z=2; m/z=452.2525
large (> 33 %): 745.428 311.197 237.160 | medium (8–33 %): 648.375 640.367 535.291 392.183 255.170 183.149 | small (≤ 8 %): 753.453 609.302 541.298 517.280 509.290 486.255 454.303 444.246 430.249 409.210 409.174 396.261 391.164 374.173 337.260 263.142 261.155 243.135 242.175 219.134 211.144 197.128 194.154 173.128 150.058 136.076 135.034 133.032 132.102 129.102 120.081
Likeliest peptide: SAPLGKMSL
Reliability: very strong, 99%
Share of listed intensity explained: 27% | Cleavages seen: 5 of 8 | Neutral mass: 902.490 Da | Order taken from the database: S1-A2, G5-M7
Annotated peaks:
y1 +L: 132.10
y2 +S: 219.13
y5 +GKM: 535.29
y6 +L: 648.38
y7 +P: 745.43
y5-H2O: 517.28
internal-PLGK: 396.26
internal-LGKM: 430.25

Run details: organism=Homo sapiens. These are peptides measured without any protease digest. Note that the instrument was Orbitrap Ascend.